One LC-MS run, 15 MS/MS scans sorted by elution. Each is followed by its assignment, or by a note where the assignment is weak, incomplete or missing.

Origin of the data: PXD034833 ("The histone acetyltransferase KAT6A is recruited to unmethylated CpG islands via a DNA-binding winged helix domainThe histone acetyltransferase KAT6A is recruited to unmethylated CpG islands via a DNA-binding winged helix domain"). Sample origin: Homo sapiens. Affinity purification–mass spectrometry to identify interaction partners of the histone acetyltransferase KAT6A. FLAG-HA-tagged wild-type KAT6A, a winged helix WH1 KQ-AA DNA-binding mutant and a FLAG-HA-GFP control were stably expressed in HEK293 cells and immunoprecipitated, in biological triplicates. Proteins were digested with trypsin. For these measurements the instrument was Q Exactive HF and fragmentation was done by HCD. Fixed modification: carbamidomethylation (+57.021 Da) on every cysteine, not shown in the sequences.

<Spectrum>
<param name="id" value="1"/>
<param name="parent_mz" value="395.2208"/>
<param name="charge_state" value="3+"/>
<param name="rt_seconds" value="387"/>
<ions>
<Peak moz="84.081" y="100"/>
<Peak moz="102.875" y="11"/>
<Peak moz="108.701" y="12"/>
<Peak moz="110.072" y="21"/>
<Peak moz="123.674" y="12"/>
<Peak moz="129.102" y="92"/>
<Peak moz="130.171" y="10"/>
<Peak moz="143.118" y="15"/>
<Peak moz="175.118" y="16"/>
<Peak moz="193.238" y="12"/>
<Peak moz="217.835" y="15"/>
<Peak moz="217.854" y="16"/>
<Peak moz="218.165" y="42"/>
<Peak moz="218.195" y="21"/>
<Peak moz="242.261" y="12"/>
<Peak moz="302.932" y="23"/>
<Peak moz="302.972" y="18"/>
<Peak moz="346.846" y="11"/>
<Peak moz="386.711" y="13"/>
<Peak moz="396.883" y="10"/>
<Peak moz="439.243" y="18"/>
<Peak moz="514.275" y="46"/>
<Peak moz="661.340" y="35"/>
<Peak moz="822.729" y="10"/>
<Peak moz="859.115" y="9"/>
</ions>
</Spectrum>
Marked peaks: none
Plausible peptides: unidentified

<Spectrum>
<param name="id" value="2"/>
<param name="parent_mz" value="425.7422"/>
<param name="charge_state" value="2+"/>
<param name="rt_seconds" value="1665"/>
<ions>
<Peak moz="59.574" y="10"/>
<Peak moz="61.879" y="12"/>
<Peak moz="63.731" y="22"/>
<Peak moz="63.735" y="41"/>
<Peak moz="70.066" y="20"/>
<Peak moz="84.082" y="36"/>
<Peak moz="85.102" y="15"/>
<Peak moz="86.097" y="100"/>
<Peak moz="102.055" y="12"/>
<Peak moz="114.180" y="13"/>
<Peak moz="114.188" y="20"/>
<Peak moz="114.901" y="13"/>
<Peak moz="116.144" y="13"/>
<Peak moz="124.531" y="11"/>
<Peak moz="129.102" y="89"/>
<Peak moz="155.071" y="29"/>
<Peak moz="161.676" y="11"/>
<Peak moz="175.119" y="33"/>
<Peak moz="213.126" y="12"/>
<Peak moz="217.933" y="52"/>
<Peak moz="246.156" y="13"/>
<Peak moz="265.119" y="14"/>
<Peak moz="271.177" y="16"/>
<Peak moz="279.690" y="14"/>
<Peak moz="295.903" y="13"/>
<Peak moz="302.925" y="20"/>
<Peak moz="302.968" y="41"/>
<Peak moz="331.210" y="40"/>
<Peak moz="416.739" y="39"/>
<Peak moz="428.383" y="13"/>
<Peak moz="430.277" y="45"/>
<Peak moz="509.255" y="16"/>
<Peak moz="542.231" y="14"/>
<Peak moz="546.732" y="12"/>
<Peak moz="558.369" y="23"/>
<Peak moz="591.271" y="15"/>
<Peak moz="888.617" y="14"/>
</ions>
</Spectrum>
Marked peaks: none
Plausible peptides: no peptide assigned

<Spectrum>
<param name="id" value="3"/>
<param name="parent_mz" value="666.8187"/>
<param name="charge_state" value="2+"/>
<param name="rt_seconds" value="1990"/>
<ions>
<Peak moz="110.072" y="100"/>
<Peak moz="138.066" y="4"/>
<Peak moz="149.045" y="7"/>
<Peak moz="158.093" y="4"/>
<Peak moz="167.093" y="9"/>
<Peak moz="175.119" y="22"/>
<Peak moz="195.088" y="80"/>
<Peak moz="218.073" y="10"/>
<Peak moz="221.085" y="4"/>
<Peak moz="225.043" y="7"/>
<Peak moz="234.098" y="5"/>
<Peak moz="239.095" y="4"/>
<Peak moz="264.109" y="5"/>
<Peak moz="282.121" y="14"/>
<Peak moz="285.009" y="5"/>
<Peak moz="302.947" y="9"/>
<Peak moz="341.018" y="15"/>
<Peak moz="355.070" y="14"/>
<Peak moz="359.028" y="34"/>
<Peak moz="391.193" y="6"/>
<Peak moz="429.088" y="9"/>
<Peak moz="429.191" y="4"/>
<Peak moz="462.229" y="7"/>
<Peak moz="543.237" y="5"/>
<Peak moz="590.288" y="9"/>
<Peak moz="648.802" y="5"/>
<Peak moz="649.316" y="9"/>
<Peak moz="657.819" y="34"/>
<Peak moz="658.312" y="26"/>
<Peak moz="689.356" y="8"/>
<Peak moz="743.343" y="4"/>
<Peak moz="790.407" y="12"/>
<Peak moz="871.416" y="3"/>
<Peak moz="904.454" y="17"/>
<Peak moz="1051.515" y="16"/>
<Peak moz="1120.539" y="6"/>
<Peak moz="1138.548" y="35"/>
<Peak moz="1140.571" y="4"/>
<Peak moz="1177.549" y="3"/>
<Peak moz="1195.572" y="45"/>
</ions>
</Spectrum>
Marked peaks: 175.119 y1 +R, 391.193 y3 +SE, 462.229 y4 +A, 590.288 y5 +Q, 689.356 y6 +V, 790.407 y7 +T, 904.454 y8 +N, 1051.515 y9 +F, 1138.548 y10 +S, 1195.572 y11 +G, 195.088 b2 +HG, 282.121 b3 +S, 429.191 b4 +F, 543.237 b5 +N, 743.343 b7 +TV, 871.416 b8 +Q, 158.093 y1-NH3, 1120.539 y10-H2O, 1177.549 y11-H2O, 264.109 b3-H2O, 167.093 a2, 657.819 precursor-H2O++, 658.312 precursor-NH3++, 110.072 imm(H)
Plausible peptides:
1) HGSFNTVQASER (prob. 0.99)

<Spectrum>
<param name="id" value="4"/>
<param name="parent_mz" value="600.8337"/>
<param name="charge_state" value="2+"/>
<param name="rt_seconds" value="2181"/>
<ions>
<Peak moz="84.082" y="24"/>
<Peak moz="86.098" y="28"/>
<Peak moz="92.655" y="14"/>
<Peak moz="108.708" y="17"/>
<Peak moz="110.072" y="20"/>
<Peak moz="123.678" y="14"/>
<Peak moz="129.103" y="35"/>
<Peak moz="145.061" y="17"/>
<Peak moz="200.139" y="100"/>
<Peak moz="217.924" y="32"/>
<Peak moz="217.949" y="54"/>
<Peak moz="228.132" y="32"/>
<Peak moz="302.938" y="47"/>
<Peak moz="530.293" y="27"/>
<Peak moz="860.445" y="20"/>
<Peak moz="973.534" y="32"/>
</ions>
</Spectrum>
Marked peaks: 530.293 y5, 860.445 y8 +DSK, 973.534 y9 +L, 228.132 b2 +NI, 129.103 y1-H2O, 200.139 a2, 84.082 imm(K-NH3), 86.098 imm(L/I)
Plausible peptides:
1) NILDSKPTANK (prob. 0.85)
2) another sequence or form (prob. 0.15)

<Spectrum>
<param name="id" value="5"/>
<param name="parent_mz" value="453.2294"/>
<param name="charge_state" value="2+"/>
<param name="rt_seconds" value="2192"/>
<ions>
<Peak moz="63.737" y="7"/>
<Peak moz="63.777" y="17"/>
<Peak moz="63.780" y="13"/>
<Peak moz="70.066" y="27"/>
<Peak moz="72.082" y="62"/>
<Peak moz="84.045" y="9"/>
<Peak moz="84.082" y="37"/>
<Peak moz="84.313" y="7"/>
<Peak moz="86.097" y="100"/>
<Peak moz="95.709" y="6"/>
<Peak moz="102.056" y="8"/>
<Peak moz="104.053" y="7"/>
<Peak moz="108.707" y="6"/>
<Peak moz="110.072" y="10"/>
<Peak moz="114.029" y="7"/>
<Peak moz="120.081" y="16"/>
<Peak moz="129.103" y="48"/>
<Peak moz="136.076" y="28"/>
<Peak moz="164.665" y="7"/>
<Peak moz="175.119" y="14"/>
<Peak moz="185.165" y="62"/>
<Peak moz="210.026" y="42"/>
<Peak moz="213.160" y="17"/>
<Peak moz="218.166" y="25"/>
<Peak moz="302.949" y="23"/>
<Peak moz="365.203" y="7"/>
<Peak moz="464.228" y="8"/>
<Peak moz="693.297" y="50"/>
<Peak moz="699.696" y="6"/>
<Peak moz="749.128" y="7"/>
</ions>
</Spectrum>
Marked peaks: 175.119 y1 +R, 464.228 y4 +SAM, 693.297 y7 +GGD, 213.160 b2 +VL, 185.165 a2, 72.082 imm(V), 86.097 imm(L/I), 104.053 imm(M)
Plausible peptides:
1) VLGGDSAMR (prob. 0.50)
2) another sequence or form (prob. 0.50)

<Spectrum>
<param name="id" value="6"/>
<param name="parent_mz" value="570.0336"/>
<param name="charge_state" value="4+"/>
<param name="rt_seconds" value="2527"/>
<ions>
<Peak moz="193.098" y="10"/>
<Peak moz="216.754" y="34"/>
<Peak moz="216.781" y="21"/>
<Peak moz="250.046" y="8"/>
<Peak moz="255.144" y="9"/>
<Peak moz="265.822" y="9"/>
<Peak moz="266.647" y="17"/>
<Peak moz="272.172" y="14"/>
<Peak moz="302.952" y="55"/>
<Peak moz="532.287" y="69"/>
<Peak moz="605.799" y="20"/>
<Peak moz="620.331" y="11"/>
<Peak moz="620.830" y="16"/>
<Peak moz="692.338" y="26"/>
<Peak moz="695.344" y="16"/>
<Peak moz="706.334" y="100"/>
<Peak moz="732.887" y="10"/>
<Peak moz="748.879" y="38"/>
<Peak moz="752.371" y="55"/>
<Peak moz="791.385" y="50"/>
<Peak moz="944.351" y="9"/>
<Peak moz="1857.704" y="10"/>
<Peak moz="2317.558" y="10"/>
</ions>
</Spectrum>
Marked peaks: none
Plausible peptides: not identified

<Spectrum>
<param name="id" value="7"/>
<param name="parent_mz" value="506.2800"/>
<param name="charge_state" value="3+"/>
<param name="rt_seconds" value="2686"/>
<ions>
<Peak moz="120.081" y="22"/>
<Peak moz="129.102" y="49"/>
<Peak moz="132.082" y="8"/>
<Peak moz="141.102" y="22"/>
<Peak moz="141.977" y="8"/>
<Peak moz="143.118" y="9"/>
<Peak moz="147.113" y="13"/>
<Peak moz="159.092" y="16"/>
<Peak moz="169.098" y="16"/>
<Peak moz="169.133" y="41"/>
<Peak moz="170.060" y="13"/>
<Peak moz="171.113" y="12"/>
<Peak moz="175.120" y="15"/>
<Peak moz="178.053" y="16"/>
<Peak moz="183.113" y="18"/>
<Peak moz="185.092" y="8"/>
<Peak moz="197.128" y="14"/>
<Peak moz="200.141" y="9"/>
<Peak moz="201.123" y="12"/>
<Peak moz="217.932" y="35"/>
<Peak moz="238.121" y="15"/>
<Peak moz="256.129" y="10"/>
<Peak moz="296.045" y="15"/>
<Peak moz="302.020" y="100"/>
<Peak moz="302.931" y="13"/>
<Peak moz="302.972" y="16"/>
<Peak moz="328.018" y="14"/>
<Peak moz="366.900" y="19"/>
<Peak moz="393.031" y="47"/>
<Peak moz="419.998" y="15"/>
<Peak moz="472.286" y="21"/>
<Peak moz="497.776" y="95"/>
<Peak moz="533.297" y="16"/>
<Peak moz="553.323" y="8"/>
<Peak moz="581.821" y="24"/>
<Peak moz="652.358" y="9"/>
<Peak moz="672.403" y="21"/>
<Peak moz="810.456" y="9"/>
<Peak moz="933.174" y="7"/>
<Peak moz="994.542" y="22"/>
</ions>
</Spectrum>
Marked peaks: 175.120 y1 +R, 553.323 y5, 810.456 y8 +SGL, 994.542 y10 +PS, 497.776 y10++, 533.297 y11++ +A, 581.821 y12++ +P, 256.129 b3 +ASP, 238.121 b3-H2O
Plausible peptides:
1) ASPVPAPSSGLHAAVR (prob. 0.90)

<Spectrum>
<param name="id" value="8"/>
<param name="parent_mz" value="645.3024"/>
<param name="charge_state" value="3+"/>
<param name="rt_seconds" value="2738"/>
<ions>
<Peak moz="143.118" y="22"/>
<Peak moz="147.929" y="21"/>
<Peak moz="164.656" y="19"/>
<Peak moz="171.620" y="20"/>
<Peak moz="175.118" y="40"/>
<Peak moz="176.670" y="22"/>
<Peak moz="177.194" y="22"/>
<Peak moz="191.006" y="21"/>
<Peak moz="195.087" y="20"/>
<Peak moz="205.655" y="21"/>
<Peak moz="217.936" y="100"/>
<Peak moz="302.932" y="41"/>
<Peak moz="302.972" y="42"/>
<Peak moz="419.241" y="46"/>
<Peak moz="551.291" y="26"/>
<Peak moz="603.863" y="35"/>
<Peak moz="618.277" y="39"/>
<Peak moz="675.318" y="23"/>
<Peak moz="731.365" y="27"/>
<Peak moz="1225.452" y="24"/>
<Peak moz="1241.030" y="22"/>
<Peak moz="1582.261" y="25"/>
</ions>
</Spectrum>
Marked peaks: none
Plausible peptides: not identified

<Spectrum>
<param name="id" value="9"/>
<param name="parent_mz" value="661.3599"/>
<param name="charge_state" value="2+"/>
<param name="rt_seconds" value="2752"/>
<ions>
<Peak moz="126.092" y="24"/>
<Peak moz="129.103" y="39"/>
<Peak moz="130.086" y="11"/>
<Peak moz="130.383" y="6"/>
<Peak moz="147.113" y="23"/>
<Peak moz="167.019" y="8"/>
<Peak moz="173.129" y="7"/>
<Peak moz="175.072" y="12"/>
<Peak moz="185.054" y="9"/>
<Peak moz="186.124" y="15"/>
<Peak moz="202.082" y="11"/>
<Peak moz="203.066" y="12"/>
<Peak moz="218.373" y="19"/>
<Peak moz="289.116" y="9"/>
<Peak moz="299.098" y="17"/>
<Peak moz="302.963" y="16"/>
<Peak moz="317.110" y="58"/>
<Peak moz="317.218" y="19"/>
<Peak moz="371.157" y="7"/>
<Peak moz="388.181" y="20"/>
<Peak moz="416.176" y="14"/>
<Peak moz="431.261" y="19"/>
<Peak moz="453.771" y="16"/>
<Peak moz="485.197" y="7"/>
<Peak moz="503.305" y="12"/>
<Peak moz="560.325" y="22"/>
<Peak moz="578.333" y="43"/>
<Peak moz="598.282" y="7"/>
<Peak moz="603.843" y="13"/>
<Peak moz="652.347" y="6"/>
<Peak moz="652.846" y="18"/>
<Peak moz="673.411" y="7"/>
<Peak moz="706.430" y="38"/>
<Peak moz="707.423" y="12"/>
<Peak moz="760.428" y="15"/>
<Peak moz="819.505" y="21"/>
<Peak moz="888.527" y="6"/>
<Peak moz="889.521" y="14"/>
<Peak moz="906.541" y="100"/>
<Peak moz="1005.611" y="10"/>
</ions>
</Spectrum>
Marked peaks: 147.113 y1 +K, 317.218 y2 +K[Acetyl], 431.261 y3 +N, 578.333 y4 +F, 706.430 y5 +K, 819.505 y6 +L, 906.541 y7 +S, 453.771 y7++, 1005.611 y8 +V, 503.305 y8++, 560.325 y9++ +N, 603.843 y10++ +S, 203.066 b2 +DS, 317.110 b3 +N, 416.176 b4 +V, 129.103 y1-H2O, 130.086 y1-NH3, 888.527 y7-H2O, 889.521 y7-NH3, 185.054 b2-H2O, 299.098 b3-H2O, 485.197 b5-H2O, 598.282 b6-H2O, 175.072 a2, 289.116 a3, 388.181 a4, 652.347 precursor-H2O++, 652.846 precursor-NH3++, 202.082 int SN, 126.092 imm(K(ac)-NH3)
Plausible peptides:
1) DSNVSLKFNK[Acetyl]K (prob. 0.99)

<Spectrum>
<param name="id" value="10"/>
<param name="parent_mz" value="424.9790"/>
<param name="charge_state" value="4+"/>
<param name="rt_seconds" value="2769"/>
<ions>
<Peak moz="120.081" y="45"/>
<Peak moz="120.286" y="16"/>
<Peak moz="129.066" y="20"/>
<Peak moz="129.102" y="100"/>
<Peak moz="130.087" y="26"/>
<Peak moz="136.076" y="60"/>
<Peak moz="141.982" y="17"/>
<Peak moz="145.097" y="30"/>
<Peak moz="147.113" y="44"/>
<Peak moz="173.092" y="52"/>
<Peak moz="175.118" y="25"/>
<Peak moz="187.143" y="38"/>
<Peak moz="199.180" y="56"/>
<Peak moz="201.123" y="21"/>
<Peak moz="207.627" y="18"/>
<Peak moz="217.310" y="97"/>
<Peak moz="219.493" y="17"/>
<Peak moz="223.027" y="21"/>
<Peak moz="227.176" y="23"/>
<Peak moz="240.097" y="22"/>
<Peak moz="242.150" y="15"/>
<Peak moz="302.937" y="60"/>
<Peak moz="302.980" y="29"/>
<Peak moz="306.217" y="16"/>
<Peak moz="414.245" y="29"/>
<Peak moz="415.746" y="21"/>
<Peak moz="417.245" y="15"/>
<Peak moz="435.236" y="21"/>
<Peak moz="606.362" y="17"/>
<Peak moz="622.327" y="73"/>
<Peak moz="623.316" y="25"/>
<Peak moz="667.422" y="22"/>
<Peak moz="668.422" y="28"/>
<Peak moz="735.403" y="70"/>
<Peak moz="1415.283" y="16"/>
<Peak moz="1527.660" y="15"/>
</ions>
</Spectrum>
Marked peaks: none
Plausible peptides: unassigned

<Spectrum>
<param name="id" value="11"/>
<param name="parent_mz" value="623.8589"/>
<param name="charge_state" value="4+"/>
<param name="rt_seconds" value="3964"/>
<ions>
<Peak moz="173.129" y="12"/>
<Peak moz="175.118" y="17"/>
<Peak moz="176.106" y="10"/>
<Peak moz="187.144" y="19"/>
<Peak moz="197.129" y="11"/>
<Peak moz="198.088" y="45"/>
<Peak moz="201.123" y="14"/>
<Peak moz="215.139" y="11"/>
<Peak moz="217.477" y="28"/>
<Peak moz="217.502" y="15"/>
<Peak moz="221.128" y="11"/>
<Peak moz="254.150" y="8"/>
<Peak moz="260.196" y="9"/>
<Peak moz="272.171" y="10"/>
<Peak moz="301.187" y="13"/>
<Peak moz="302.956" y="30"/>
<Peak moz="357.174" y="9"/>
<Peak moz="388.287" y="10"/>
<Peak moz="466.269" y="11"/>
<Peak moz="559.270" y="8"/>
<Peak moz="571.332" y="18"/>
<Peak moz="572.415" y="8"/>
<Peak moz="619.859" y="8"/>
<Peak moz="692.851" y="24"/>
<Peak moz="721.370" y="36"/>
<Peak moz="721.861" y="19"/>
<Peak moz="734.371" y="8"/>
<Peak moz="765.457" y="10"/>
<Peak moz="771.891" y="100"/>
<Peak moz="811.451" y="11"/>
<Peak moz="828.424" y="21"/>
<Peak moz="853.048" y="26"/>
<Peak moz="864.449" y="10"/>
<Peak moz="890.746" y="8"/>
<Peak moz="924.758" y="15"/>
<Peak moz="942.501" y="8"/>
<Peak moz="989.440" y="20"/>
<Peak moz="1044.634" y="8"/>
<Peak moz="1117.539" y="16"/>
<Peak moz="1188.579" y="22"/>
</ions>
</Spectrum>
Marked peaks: 260.196 y2 +LK, 388.287 y3 +K, 572.415 y5 +AL, 1044.634 y9, 466.269 b4
Plausible peptides:
1) SKHLQEQLNELKTEIEALKLK (prob. 0.90)

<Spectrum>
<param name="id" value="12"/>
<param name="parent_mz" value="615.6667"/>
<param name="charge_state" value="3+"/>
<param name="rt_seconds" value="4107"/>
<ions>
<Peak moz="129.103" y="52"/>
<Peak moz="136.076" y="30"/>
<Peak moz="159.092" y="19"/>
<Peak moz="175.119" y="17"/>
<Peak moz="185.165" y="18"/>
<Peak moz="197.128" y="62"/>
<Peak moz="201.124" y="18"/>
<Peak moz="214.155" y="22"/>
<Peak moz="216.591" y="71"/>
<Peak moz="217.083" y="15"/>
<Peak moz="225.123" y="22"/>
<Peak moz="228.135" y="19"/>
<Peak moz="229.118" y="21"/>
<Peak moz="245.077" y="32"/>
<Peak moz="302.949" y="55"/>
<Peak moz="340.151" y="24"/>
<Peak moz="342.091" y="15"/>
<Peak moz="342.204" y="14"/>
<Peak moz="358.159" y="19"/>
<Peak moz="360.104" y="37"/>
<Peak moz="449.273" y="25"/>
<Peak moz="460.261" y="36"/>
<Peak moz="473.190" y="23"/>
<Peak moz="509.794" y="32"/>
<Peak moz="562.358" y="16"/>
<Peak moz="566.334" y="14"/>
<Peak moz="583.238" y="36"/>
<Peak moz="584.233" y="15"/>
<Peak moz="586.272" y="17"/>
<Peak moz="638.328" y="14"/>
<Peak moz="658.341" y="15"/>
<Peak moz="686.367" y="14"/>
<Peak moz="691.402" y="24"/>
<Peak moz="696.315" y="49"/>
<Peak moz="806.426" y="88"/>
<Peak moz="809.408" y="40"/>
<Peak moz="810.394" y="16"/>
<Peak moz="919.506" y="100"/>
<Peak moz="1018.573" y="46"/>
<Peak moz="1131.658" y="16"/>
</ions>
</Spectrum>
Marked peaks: 449.273 y4, 562.358 y5 +L, 691.402 y6 +E, 806.426 y7 +D, 919.506 y8 +L, 460.261 y8++, 1018.573 y9 +V, 509.794 y9++, 1131.658 y10 +L, 566.334 y10++, 129.103 y1-H2O, 225.123 b2-NH3, 340.151 b3-NH3, 583.238 b5-H2O, 696.315 b6-H2O, 809.408 b7-H2O, 810.394 b7-NH3, 214.155 a2, 201.124 int LD-CO, 217.083 int DE-CO, 229.118 int LD, 245.077 int DE, 342.091 int DED-H2O, 342.204 int DLL, 358.159 int LDE, 360.104 int DED, 473.190 int LDED
Plausible peptides:
1) QLDEDLLVLDELKSSK (prob. 0.90)

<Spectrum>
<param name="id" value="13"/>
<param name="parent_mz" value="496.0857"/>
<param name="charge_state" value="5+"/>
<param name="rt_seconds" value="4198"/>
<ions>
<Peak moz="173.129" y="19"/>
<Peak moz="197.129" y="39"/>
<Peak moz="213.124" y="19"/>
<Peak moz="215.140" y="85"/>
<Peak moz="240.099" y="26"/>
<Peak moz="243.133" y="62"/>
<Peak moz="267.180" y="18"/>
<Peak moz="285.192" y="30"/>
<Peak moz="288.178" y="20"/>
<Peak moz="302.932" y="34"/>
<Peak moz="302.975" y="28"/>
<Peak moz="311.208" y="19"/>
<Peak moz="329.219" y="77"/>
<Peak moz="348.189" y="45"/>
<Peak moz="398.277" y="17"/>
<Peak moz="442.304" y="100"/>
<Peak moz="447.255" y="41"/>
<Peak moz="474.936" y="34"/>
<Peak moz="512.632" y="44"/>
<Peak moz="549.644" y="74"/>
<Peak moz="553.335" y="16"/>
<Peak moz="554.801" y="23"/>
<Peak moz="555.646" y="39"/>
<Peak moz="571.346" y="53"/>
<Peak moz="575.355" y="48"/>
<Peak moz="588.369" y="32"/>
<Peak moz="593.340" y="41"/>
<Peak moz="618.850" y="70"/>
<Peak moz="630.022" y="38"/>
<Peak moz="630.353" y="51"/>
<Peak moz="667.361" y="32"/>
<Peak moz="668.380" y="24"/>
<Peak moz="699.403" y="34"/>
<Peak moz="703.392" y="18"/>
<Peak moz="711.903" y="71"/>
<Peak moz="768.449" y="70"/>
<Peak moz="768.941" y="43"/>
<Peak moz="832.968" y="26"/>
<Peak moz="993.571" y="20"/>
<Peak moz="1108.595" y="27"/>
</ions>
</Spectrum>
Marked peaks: none
Plausible peptides: none found

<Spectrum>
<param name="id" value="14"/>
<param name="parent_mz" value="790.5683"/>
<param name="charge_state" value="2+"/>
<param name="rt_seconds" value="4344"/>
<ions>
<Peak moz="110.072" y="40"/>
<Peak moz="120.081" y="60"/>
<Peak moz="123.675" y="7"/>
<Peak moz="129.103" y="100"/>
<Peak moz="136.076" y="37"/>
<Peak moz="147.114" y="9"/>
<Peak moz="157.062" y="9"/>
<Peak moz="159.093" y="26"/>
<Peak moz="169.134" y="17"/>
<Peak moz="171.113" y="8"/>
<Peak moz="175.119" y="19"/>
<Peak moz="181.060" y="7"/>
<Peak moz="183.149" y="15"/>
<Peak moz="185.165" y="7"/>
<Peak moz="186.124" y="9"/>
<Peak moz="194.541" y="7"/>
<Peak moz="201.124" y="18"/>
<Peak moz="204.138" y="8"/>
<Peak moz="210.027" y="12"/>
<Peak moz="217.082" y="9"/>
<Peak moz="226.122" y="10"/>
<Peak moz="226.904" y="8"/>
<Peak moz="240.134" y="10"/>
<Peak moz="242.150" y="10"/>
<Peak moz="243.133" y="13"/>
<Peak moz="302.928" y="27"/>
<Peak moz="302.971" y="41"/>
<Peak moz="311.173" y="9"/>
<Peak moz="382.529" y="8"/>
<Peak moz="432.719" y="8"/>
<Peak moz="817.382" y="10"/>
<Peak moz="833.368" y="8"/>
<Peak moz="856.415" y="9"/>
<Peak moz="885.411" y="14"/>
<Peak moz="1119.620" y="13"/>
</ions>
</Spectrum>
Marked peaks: none
Plausible peptides: no reliable match

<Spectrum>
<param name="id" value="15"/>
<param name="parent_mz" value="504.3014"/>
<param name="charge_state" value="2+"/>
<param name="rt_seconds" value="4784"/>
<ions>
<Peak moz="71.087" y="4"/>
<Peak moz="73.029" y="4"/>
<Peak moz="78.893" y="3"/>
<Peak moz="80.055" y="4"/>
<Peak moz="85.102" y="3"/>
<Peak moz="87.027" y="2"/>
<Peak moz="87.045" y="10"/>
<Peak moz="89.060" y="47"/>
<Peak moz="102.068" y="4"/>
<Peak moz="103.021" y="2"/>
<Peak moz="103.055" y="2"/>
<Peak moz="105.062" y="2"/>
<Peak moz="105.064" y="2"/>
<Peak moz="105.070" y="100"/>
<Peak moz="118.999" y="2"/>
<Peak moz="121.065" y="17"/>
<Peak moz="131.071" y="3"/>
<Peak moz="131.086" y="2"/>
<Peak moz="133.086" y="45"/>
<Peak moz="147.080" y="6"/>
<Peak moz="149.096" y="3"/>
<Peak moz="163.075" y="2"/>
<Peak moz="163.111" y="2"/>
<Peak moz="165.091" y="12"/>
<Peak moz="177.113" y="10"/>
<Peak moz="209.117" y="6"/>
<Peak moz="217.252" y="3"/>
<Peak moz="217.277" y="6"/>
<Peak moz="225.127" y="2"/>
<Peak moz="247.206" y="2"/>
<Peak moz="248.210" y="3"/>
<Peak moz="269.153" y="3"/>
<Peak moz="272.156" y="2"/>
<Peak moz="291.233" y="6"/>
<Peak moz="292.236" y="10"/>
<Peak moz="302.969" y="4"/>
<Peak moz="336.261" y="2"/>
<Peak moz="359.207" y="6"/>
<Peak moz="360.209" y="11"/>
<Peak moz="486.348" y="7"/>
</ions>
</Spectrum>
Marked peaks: none
Plausible peptides: not identified